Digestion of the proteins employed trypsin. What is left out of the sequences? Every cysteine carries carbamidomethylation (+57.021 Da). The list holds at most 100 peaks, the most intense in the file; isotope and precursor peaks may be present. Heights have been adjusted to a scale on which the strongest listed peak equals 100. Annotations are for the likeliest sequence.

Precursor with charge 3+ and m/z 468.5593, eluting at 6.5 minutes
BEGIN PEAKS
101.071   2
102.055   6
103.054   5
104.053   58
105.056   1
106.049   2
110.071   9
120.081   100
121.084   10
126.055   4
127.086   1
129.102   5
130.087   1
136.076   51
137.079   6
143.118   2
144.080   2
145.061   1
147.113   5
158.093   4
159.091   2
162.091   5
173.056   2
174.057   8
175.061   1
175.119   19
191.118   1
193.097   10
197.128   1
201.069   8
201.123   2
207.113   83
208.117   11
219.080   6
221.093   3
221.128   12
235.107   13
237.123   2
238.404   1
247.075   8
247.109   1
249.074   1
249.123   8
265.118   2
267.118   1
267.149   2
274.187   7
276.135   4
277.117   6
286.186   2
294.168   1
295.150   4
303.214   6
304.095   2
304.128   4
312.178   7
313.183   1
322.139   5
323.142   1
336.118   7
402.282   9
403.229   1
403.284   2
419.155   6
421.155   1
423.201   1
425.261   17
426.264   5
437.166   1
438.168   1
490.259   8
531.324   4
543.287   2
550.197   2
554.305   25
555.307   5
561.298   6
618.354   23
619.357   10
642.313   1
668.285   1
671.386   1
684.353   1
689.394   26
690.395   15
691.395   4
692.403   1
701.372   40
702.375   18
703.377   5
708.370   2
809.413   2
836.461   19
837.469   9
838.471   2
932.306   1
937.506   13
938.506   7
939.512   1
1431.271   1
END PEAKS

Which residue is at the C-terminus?
K (lysine).

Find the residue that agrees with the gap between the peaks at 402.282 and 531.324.
Here the gap is 129.042, a match for glutamate (E) with its residue mass of 129.043.

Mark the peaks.
147.11: y1, 303.21: y2, 402.28: y3, 531.32: y4, 618.35: y5, 689.39: y6, 836.46: y7, 937.51: y8, 247.08: b2, 304.10: b3, 129.10: y1-H2O, 130.09: y1-NH3, 286.19: y2-NH3, 671.39: y6-H2O, 550.20: b5-H2O, 219.08: a2, 145.06: int(DG-CO), 173.06: int(DG), 193.10: int(GY-CO), 221.09: int(GY), 221.13: int(TF-CO), 237.12: int(YT-CO), 247.11: int(YT-H2O), 249.12: int(TF), 265.12: int(YT), 304.13: int(GYT-H2O), 322.14: int(GYT), 336.12: int(DGY), 437.17: int(DGYT), 102.06: E immonium, 104.05: M immonium, 120.08: F immonium, 136.08: Y immonium, 105.06: M immonium iso1, 121.08: F immonium iso1, 137.08: Y immonium iso1, 323.14: int(GYT) iso1, 403.28: y3 iso1, 619.36: y5 iso1, 690.40: y6 iso1, 691.40: y6 iso2, 692.40: y6 iso3, 837.47: y7 iso1, 838.47: y7 iso2, 938.51: y8 iso1, 939.51: y8 iso2

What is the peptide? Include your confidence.
1. MDGYTFASEVRK, 0.99

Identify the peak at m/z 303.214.
That peak, m/z 303.214, is y2: the last 2 residues (RK), charge 1+.